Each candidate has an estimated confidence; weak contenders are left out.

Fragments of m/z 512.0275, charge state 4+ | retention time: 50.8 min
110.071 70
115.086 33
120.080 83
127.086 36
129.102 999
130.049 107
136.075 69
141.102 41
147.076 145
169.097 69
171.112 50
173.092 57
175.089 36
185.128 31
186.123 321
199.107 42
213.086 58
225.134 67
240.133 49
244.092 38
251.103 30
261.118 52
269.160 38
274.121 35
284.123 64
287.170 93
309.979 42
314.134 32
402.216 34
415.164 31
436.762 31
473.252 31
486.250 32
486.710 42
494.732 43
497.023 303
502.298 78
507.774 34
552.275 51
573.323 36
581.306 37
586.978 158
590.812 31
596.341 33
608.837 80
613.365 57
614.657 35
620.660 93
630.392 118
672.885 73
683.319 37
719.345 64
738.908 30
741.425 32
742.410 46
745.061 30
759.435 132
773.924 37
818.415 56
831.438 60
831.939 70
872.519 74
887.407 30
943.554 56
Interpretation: GKTPDAMKAAMALEKKLNQ (prob. 99%)
Formula: C87H153N25O27S2 | Monoisotopic mass: 2044.0809 Da | Precursor error: -0.0 ppm | Backbone bonds with an ion: 15 of 18 | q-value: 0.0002 | From protein: Ferritin light chain (FTL, P02792) | Location: 91-109 | Measured neutral mass: 2044.081 Da | Order taken from the database: G1-K2, A6-M7, K16-L17
Identified fragments: 130.05 = y1-NH3+ | 147.08 = y1+ | 169.10 = b2-NH3+ | 171.11 = int(TP-CO) | 185.13 = int(AL) | 186.12 = b2+ | 199.11 = int(TP) | 213.09 = int(PD) | 244.09 = y2-NH3+ | 261.12 = y2+ | 269.16 = b3-H2O+ | 274.12 = int(AAM) | 284.12 = int(PDA) | 287.17 = b3+ | 314.13 = int(TPD) | 402.22 = int(AMKA) | 415.16 = int(PDAM) | 436.76 = y7++ | 486.25 = b10++ | 502.30 = y4+ | 507.77 = p-NH3++++ | 552.28 = b6-H2O+ | 573.32 = y10++ | 586.98 = y16+++ | 608.84 = y11++ | 613.37 = y5-NH3+ | 620.66 = y17+++ | 630.39 = y5+ | 672.89 = y12++ | 683.32 = b7-H2O+ | 741.43 = y6-H2O+ | 742.41 = y6-NH3+ | 759.44 = y6+ | 773.92 = y14++ | 831.44 = y15++ | 831.94 = y15++ M+1 | 872.52 = y7+ | 943.55 = y8+

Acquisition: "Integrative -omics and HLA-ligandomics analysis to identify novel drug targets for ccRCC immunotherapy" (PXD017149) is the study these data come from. Material from Homo sapiens was analysed. Sample conditions: material: tumor tissue; clinical group: clear cell renal cell carcinoma; extract: HLA class II peptides (Tü39 and L243 immunoprecipitation). No digest: the peptides were measured without adding a protease. MS2 spectra: HCD, acquired on LTQ Orbitrap.